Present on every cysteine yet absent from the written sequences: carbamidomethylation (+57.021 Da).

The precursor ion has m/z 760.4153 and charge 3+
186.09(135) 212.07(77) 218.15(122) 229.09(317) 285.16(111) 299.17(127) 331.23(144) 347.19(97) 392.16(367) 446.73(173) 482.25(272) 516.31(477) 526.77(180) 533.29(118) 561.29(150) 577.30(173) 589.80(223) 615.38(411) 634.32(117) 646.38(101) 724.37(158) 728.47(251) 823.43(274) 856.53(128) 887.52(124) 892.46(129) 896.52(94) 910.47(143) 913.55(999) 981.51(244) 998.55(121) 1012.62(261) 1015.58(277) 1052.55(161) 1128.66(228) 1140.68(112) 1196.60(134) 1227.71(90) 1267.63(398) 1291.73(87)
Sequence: KGDYVFISAASGAVGQIVGQLAK - near certain
Modified residues: none; Chemical formula: C103H167N27O31; Precursor error: -3.5 ppm; Precursor neutral mass: 2278.224 Da
Peaks accounted for: y2+ at 218.15 | y3+ at 331.23 | y5+ at 516.31 | y6+ at 615.38 | y7+ at 728.47 | y8+ at 856.53 | y9+ at 913.55 | y10+ at 1012.62 | y12+ at 1140.68 | y13+ at 1227.71 | b7+ at 823.43 | b8+ at 910.47 | b9+ at 981.51 | b10+ at 1052.55 | b10++ at 526.77 | b12+ at 1196.60 | b13+ at 1267.63 | b13++ at 634.32 | y9-NH3+ at 896.52 | b8-H2O+ at 892.46 | b8-H2O++ at 446.73 | b9-H2O++ at 482.25 | b11-H2O++ at 561.29 | b12-H2O++ at 589.80 | internal-GQ at 186.09 | internal-VGQ at 285.16 | internal-GQI at 299.17

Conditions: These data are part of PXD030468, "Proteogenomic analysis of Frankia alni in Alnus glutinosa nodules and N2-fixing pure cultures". Conditions of this sample: organism: Frankia alni; strain: ACN14a. The proteins had been digested by trypsin. MS used: Q Exactive HF.